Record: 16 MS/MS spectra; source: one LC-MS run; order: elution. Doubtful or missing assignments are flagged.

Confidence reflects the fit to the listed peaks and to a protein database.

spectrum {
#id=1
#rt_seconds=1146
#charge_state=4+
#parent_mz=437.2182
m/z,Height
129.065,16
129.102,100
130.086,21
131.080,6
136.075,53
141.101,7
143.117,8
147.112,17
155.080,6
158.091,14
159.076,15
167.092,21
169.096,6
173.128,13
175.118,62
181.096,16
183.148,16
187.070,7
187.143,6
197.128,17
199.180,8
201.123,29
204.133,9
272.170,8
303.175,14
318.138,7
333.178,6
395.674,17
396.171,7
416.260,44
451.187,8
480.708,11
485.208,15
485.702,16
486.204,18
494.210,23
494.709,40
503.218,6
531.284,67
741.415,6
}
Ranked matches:
* [Carbamidomethyl]-QC[Carbamidomethyl]GIHHQSPIDLQR	0.15
* QC[Carbamidomethyl]GIHH[Carbamidomethyl]QSPIDLQR	0.10
* QC[Carbamidomethyl]GIH[Carbamidomethyl]HQSPIDLQR	0.10
* something else	0.65
The fragments leave the site open.
Assigned peaks, taking the likeliest candidate: 175.118 y1 | 303.175 y2 | 416.260 y3 | 531.284 y4 | 741.415 y6 | 395.674 b6++ | 503.218 b8++ | 318.138 b5-H2O++ | 451.187 b7-NH3++ | 494.210 b8-H2O++ | 494.709 b8-NH3++ | 158.091 a1

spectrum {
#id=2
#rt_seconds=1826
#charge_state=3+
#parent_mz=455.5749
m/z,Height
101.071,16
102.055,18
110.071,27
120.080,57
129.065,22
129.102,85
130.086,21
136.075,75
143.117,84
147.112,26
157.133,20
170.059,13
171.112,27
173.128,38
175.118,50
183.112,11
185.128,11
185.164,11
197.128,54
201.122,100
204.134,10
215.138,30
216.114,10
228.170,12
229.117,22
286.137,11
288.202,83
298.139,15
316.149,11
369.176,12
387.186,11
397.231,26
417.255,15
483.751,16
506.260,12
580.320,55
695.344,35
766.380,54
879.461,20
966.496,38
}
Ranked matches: not identified

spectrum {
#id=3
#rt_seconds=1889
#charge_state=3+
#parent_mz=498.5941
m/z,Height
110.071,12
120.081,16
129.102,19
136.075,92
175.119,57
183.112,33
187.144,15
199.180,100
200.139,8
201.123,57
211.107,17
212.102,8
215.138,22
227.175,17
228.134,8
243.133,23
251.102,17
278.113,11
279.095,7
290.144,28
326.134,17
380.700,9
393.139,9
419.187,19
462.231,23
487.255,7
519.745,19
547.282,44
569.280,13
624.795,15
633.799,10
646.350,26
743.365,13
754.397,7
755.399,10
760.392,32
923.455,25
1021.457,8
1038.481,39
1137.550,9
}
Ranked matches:
* IIEVDYNVKEDR at M+1	0.99
Assigned peaks: 175.119 y1 | 290.144 y2 | 419.187 y3 | 547.282 y4 | 646.350 y5 | 760.392 y6 | 380.700 y6++ | 923.455 y7 | 462.231 y7++ | 1038.481 y8 | 519.745 y8++ | 1137.550 y9 | 569.280 y9++ | 633.799 y10++ | 227.175 b2 | 743.365 y6-NH3 | 1021.457 y8-NH3 | 624.795 y10-H2O++ | 199.180 a2 | 215.138 int IE-CO | 243.133 int IE | 251.102 int DY-CO | 278.113 int YN | 279.095 int DY | 393.139 int DYN | 136.075 immonium Y

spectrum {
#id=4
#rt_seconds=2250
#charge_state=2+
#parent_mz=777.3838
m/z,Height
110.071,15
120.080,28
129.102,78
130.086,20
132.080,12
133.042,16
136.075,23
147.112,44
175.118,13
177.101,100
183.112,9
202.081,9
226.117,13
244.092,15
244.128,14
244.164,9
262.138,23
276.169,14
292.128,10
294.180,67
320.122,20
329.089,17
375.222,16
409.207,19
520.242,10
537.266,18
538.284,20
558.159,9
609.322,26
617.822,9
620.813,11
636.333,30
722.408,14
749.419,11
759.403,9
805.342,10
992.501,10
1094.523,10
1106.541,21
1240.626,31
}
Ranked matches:
* [Carbamidomethyl]-FDKNNEIVQDFK	0.65
* FD[Carbamidomethyl]KNNEIVQDFK	0.10
* something else	0.25
The fragments leave the site open.
Assigned peaks, taking the likeliest candidate: 147.112 y1 | 294.180 y2 | 409.207 y3 | 537.266 y4 | 636.333 y5 | 749.419 y6 | 992.501 y8 | 1106.541 y9 | 617.822 y10++ | 320.122 b2 | 805.342 b6 | 129.102 y1-H2O | 130.086 y1-NH3 | 276.169 y2-H2O | 520.242 y4-NH3 | 177.101 a1 | 292.128 a2 | 244.092 int NE | 244.128 int DK | 120.080 immonium F

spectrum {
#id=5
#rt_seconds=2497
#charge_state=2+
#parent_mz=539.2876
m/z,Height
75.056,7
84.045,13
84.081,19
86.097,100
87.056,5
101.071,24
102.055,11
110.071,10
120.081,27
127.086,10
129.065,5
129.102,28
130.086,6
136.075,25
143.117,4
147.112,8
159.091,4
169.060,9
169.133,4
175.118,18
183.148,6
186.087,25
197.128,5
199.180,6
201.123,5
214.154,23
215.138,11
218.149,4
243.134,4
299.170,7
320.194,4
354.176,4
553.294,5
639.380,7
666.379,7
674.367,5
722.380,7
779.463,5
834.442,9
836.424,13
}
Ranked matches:
* [Carbamidomethyl]-ALNAFSIER	0.60
* something else	0.40
Assigned peaks: 175.118 y1 | 722.380 y6 | 836.424 y7 | 129.065 b1 | 101.071 a1 | 214.154 a2 | 186.087 int NA | 201.123 int SI | 215.138 int IE-CO | 243.134 int IE | 299.170 int LNA | 84.045 immonium E-H2O | 86.097 immonium L/I | 87.056 immonium N | 102.055 immonium E | 120.081 immonium F

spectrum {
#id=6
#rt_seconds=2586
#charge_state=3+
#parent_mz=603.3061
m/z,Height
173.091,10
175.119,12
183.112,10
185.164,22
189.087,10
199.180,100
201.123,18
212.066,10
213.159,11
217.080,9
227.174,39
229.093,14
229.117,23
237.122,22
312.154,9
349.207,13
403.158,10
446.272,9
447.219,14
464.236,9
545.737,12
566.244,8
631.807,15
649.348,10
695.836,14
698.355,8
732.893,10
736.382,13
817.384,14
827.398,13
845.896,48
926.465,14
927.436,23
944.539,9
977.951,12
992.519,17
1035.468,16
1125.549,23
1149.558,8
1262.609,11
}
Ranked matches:
* NNNPINTLVEHDGTLR at M+1	0.50
* NNN[Deamidated]PINTLVEHDGTLR	0.35
* something else	0.15
The 1 Da shift has two readings: isotope or deamidation.
Assigned peaks, taking the likeliest candidate: 175.119 y1 | 446.272 y4 | 698.355 y6 | 827.398 y7 | 926.465 y8 | 732.893 y13++ | 229.093 b2 | 212.066 b2-NH3

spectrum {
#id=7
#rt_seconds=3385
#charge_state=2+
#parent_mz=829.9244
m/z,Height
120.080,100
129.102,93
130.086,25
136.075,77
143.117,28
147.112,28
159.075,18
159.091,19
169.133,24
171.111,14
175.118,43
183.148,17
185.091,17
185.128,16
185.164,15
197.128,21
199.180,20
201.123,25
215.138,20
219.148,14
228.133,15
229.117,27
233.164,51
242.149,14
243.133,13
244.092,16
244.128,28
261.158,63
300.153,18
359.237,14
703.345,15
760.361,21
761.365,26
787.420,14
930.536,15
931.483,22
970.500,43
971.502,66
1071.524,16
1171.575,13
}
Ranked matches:
* LFVEAEPLGPE[Carbamidomethyl]LC[Carbamidomethyl]K	0.40
* something else	0.60
Assigned peaks: 147.112 y1 | 703.345 y5 | 760.361 y6 | 970.500 y8 | 261.158 b2 | 129.102 y1-H2O | 130.086 y1-NH3 | 233.164 a2 | 300.153 int VEA | 120.080 immonium F

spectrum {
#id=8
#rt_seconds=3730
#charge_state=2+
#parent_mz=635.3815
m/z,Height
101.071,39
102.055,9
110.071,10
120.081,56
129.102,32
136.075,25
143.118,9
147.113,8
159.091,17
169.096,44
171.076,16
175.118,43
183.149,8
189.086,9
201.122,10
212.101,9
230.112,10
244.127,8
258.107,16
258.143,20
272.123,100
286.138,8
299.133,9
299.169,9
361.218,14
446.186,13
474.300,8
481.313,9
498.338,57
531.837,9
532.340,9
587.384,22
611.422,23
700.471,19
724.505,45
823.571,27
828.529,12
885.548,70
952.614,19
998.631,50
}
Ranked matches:
* [Carbamidomethyl]-VDIGQILISVR	0.40
* VD[Carbamidomethyl]IGQILISVR	0.35
* something else	0.25
The fragments leave the site open.
Assigned peaks, taking the likeliest candidate: 175.118 y1 | 361.218 y3 | 474.300 y4 | 587.384 y5 | 700.471 y6 | 828.529 y7 | 885.548 y8 | 998.631 y9 | 272.123 b2 | 129.102 a1 | 244.127 a2 | 201.122 int IS | 286.138 int DIG | 299.169 int IGQ | 101.071 immonium Q

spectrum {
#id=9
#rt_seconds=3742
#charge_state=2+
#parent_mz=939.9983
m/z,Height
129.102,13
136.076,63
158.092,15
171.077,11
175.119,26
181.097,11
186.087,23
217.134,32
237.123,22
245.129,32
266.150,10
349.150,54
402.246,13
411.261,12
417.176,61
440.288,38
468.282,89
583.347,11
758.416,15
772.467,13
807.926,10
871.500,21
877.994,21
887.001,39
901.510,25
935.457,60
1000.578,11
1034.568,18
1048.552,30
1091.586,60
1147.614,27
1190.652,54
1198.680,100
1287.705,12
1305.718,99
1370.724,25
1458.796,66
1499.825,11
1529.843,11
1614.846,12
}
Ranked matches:
* NAYAPTIVLPETAFSQR at M+1	0.90
Assigned peaks: 175.119 y1 | 935.457 y8 | 1048.552 y9 | 1147.614 y10 | 1458.796 y13 | 1529.843 y14 | 186.087 b2 | 349.150 b3 | 158.092 a2 | 411.261 int PTIV | 136.076 immonium Y

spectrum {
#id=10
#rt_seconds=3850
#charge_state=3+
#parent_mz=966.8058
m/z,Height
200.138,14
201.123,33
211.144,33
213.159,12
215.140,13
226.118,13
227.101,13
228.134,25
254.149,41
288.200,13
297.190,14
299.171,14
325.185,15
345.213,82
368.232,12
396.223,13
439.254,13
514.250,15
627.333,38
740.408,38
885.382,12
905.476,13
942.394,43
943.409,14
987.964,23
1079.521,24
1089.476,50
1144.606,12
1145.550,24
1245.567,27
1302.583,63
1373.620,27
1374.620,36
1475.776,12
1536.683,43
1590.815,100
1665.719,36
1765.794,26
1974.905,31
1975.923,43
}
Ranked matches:
* GPVAATINAEPIVEYAGGVFGEDGH[Carbamidomethyl]SQR	0.20
* GPVAATINAEPIVEYAGGVFGED[Carbamidomethyl]GHSQR	0.10
* GPVAATINAEPIVEYAGGVFGE[Carbamidomethyl]DGHSQR	0.10
* something else	0.60
The fragments leave the site open.
Assigned peaks, taking the likeliest candidate: 885.382 y7 | 942.394 y8 | 1089.476 y9 | 1245.567 y11 | 1302.583 y12 | 1373.620 y13 | 1536.683 y14 | 1665.719 y15 | 1974.905 y18 | 987.964 y18++ | 254.149 b3 | 325.185 b4 | 396.223 b5 | 297.190 a4 | 368.232 a5 | 299.171 int INA | 439.254 int EPIV | 1374.620 y13 13C | 1975.923 y18 13C

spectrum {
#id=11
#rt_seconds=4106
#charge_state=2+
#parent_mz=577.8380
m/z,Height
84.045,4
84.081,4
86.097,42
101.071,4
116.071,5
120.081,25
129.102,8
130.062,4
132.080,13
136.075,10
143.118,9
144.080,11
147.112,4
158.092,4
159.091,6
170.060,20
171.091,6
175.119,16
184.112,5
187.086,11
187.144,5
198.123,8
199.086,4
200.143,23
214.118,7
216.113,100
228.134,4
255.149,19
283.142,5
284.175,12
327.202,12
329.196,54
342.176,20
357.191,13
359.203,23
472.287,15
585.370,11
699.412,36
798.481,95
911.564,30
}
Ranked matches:
* [Carbamidomethyl]-WIVNLLPSR	0.85
* something else	0.15
Assigned peaks: 175.119 y1 | 359.203 y3 | 472.287 y4 | 585.370 y5 | 699.412 y6 | 798.481 y7 | 911.564 y8 | 357.191 b2 | 158.092 y1-NH3 | 342.176 y3-NH3 | 228.134 y4-NH3++ | 216.113 a1 | 329.196 a2 | 214.118 int VN | 327.202 int IVN | 86.097 immonium L/I | 159.091 immonium W

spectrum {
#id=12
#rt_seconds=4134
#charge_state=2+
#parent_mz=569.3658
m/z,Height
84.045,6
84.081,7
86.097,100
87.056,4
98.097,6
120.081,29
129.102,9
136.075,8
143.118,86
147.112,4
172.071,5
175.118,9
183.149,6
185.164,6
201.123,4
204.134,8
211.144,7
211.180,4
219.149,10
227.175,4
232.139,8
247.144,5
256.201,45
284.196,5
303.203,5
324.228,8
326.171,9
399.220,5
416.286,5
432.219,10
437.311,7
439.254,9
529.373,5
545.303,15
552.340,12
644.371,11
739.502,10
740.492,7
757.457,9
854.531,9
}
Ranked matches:
* [Carbamidomethyl]-LLDPILLVGK	0.70
* something else	0.30
Assigned peaks: 147.112 y1 | 204.134 y2 | 303.203 y3 | 416.286 y4 | 529.373 y5 | 739.502 y7 | 854.531 y8 | 284.196 b2 | 399.220 b3 | 129.102 y1-H2O | 143.118 a1 | 256.201 a2 | 183.149 int PI-CO | 211.144 int PI | 227.175 int IL | 324.228 int PIL | 326.171 int LDP | 437.311 int PILL | 439.254 int LDPI | 84.081 immonium K-NH3 | 86.097 immonium L/I

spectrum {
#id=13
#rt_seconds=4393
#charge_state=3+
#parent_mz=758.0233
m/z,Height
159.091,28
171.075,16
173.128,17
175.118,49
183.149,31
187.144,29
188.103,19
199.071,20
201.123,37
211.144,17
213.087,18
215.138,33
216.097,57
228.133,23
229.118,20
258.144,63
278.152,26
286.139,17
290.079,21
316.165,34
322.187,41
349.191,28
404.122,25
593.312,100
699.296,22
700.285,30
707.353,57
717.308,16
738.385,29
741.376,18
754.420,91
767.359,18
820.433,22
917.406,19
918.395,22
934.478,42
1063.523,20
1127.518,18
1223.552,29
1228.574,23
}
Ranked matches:
* NTAEETAFAIC[Carbamidomethyl]ENINPFAMK at M+1	0.99
Assigned peaks: 278.152 y2 | 349.191 y3 | 593.312 y5 | 707.353 y6 | 820.433 y7 | 934.478 y8 | 1063.523 y9 | 1223.552 y10 | 216.097 b2 | 717.308 b7 | 199.071 b2-NH3 | 699.296 b7-H2O | 700.285 b7-NH3 | 917.406 b9-H2O | 188.103 a2 | 228.133 int NI | 290.079 int C[Carbamidomethyl]E | 316.165 int PFA | 404.122 int C[Carbamidomethyl]EN

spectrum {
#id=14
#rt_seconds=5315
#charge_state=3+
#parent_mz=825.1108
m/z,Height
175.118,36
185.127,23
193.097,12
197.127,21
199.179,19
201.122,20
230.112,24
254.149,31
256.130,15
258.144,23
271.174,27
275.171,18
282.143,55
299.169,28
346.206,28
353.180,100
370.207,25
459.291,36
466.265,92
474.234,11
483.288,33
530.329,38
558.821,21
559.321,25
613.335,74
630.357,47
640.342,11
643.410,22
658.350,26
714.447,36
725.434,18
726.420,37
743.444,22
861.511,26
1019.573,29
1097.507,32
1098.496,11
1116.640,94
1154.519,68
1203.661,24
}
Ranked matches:
* [Carbamidomethyl]-QLALFLYSGGYSPGTFALALAQK	0.25
* something else	0.75
Assigned peaks: 275.171 y2 | 346.206 y3 | 459.291 y4 | 530.329 y5 | 643.410 y6 | 714.447 y7 | 861.511 y8 | 1019.573 y10 | 1116.640 y11 | 558.821 y11++ | 1203.661 y12 | 299.169 b2 | 370.207 b3 | 483.288 b4 | 630.357 b5 | 743.444 b6 | 258.144 y2-NH3 | 282.143 b2-NH3 | 353.180 b3-NH3 | 466.265 b4-NH3 | 613.335 b5-NH3 | 725.434 b6-H2O | 726.420 b6-NH3 | 271.174 a2 | 185.127 int LA | 256.130 int PGT | 474.234 int PGTFA | 559.321 y11++ 13C

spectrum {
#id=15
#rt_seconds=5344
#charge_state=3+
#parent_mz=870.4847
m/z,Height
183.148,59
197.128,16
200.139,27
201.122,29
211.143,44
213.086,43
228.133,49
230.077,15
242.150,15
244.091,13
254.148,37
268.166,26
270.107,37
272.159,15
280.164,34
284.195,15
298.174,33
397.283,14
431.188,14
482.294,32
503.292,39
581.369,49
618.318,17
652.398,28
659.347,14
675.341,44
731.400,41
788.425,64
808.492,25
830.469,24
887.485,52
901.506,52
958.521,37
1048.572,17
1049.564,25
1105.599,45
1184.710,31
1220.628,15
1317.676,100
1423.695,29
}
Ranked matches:
* AVPLSLAVLNISNPDFAVID[Carbamidomethyl]QLSR	0.35
* something else	0.65
Assigned peaks: 503.292 y4 | 675.341 y5 | 788.425 y6 | 887.485 y7 | 958.521 y8 | 1105.599 y9 | 1220.628 y10 | 1317.676 y11 | 659.347 y11++ | 268.166 b3 | 581.369 b6 | 652.398 b7 | 254.148 int SLA-H2O | 272.159 int SLA | 280.164 int PLS-H2O | 284.195 int LAV | 298.174 int PLS | 397.283 int LAVL | 482.294 int PLSLA

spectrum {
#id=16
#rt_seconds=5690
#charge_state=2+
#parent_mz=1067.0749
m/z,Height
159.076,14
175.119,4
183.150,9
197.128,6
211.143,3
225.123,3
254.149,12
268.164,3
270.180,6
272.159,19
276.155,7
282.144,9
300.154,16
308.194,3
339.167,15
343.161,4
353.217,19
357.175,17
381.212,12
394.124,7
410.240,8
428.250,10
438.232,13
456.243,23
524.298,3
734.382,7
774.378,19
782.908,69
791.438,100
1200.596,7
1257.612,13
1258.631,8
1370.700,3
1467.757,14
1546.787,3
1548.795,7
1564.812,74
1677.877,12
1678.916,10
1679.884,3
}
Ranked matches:
* E[Carbamidomethyl]IGVLPPIGFFDPLGFTTR	0.50
* [Carbamidomethyl]-EIGVLPPIGFFDPLGFTTR	0.20
* something else	0.30
The fragments leave the site open.
Assigned peaks, taking the likeliest candidate: 175.119 y1 | 791.438 y7 | 1200.596 y10 | 1257.612 y11 | 1370.700 y12 | 1467.757 y13 | 734.382 y13++ | 1564.812 y14 | 782.908 y14++ | 300.154 b2 | 357.175 b3 | 456.243 b4 | 1546.787 y14-H2O | 282.144 b2-H2O | 339.167 b3-H2O | 438.232 b4-H2O | 159.076 a1 | 272.159 a2 | 428.250 a4 | 183.150 int LP-CO | 211.143 int LP | 268.164 int PIG | 270.180 int IGV | 308.194 int LPP

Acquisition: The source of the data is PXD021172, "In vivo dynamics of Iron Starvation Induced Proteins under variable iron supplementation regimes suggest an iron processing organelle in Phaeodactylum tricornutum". The biological source of the sample is Phaeodactylum tricornutum. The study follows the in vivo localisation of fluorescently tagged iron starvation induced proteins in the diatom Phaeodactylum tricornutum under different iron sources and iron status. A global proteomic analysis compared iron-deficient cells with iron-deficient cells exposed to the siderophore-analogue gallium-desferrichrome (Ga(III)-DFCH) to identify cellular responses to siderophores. Conditions of this sample: material: cells. Proteolysis was carried out with trypsin. Instrument of acquisition: Q Exactive Plus.